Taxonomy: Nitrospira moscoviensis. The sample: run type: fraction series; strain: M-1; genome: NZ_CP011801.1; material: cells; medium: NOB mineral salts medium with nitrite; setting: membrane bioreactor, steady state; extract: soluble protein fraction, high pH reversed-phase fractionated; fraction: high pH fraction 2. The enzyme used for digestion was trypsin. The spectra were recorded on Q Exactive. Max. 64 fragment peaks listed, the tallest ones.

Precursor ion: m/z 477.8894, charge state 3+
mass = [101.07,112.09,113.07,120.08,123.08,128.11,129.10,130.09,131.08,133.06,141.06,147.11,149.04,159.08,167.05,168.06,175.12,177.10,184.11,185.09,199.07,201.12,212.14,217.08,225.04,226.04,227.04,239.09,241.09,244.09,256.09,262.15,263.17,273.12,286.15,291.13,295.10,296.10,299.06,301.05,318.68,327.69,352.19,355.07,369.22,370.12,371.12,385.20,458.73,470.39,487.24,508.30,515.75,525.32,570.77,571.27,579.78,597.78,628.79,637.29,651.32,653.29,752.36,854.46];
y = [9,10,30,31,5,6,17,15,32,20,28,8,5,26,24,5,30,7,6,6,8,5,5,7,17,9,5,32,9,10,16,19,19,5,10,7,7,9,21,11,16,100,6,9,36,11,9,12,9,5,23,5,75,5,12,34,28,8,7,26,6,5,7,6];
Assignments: y1 175.12, y3 369.22, y4 525.32, y4²⁺ 263.17, y5²⁺ 327.69, y6²⁺ 385.20, y7²⁺ 458.73, y8²⁺ 487.24, y9²⁺ 515.75, y10²⁺ 579.78, y11²⁺ 637.29, b2 159.08, y3-NH3 352.19, y4-NH3 508.30, y5-H2O²⁺ 318.68, y6-NH3 752.36, y10-H2O²⁺ 570.77, y10-NH3²⁺ 571.27, y11-NH3²⁺ 628.79, b2-H2O 141.06, b3-H2O 256.09, a2 131.08, int TD-H2O 199.07, int TD 217.08, int DQ 244.09, int ER 286.15, imm Q 101.07, imm R-NH3 112.09, imm F 120.08
Proposed peptide: GTDQGGFDERPPR (0.99)
Formula: C59H90N20O22
Calculated mass: 1430.6539 Da
Precursor mass error: -5.2 ppm
Explained intensity: 63%
Bond coverage: 10 of 12
Protein match: Sulfatase-modifying factor enzyme-like domain-containing protein (NITMOv2_3646, A0A0K2GGF1)
Residues: 71-83
Species: Nitrospira moscoviensis
Neutral mass: 1430.646 Da
Order not shown by the fragments: G1-T2